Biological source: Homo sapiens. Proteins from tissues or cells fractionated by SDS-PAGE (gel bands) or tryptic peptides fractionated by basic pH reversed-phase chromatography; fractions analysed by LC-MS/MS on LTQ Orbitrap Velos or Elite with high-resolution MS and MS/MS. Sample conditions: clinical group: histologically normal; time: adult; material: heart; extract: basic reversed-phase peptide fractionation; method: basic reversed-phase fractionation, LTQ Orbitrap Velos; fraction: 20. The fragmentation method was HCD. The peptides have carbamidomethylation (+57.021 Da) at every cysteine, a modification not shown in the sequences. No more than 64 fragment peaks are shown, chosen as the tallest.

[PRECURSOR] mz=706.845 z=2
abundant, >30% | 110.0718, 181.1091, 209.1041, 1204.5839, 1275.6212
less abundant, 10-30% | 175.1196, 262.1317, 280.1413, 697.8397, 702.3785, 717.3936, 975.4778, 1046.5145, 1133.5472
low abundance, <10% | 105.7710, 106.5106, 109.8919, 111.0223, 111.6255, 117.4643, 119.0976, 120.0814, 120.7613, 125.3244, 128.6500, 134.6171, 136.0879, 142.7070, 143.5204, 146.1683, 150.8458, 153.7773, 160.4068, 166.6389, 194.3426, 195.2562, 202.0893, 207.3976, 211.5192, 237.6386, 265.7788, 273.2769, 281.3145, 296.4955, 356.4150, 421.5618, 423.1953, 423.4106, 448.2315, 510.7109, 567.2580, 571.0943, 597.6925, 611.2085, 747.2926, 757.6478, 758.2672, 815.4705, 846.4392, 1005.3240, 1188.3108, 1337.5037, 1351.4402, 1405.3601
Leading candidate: HAASAEEQATIER, 99%
Modified residues: none | Molecular formula: C57H93N19O23 | Calculated monoisotopic mass: 1411.6692 Da | From protein: Small ribosomal subunit protein uS7m (MRPS7, Q9Y2R9) | Protein positions: 127-139 | Taxon: Homo sapiens | Neutral mass: 1411.675 Da | Order not fixed by the main ion series: Q8-E12
Fragment assignments:
209.1041  b2
110.0718  imm. H
1204.5839  y11
1275.6212  y12
181.1091  a2
175.1196  y1
1133.5472  y10
262.1317  b3-H2O
975.4778  y8
1046.5145  y9
280.1413  b3
717.3936  y6
697.8397  parent-H2O^2
846.4392  y7
567.2580  b6